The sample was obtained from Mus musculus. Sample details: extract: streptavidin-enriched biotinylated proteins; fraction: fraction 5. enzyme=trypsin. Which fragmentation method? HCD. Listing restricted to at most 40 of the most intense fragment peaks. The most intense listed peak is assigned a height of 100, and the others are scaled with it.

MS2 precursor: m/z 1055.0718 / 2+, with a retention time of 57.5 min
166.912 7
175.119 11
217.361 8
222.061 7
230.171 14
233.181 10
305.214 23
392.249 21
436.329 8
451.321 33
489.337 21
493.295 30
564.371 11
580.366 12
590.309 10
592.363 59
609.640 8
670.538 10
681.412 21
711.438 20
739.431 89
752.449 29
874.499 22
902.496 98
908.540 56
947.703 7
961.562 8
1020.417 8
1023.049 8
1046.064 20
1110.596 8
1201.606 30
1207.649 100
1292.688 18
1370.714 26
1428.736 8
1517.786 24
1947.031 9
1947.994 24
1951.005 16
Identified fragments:
- y1, 451.321
- y2, 580.366
- y3, 681.412
- y4, 752.449
- y6, 908.540
- y8, 1110.596
- y9, 1207.649
- y10, 1370.714
- y11, 1517.786
- b1, 392.249
- b2, 493.295
- b3, 592.363
- b4, 739.431
- b5, 902.496
- b8, 1201.606
- b11, 1428.736
- a3, 564.371
- a4, 711.438
- a5, 874.499
- parent-H2O 2+, 1046.064
- cleaved tag, 305.214
Shortlist:
1. [+304.2071]-STVFYPSDGVATEK[+304.2071] (99%)
Taxon: Mus musculus; Measured neutral mass: 2108.129 Da; Order not fixed by the main ion series: S7-D8, G9-V10